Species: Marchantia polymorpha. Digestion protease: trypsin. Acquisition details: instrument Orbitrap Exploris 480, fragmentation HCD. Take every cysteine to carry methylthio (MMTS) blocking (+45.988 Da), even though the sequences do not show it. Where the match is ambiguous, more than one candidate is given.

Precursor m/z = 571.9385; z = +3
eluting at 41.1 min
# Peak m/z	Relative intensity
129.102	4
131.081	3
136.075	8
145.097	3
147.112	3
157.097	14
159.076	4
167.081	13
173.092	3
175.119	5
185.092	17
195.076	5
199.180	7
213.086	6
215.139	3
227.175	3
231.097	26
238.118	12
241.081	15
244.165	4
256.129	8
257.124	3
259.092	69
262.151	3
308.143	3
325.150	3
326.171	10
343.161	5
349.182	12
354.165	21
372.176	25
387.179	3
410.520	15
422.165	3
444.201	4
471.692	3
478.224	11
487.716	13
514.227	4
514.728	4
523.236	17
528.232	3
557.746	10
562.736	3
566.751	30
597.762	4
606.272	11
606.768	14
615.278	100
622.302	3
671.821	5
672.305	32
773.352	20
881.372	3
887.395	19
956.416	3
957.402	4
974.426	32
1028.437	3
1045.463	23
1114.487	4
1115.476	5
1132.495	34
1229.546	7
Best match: EELLPSASNTGHESSR [near certain, 99%]
Modified residues: none; Formula: C69H112N22O29; Precursor error: -1.7 ppm; Share of listed intensity explained: 88%; Bonds covered: 14 of 15; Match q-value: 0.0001; Protein: Methylcrotonoyl-CoA carboxylase subunit alpha, mitochondrial (AXG93_3437s1140, A0A176W0T2); Location: 523-538; Taxon: Marchantia polymorpha; Residues whose order the peaks leave open: none
Fragment annotation: 615.28 y5, 259.09 b2, 1132.50 y11, 974.43 y9, 672.31 y6, 566.75 y11(2+), 231.10 a2, 372.18 b3, 1045.46 y10, 354.17 b3-H2O, 773.35 y7, 887.40 y8, 185.09 int PS, 523.24 y10(2+), 241.08 b2-H2O, 157.10 int PS-CO, 606.77 y12-NH3(2+), 167.08 int PS-H2O, 487.72 y9(2+), 238.12 int PSA-H2O, 349.18 y3, 478.22 y4, 606.27 y12-H2O(2+), 557.75 y11-H2O(2+), 256.13 int PSA, 1229.55 y12, 199.18 int LL-CO, 175.12 y1, 671.82 y13(2+), 1115.48 y11-NH3, 343.16 int PSAS, 159.08 int SA, 957.40 y9-NH3, 1114.49 y11-H2O, 444.20 y8(2+), 514.73 y10-H2O(2+) 13C, 514.23 y10-H2O(2+), 131.08 int SA-CO, 956.42 y9-H2O, 1028.44 y10-NH3, 387.18 y7(2+), 227.18 int LL, 308.14 y5(2+), 262.15 y2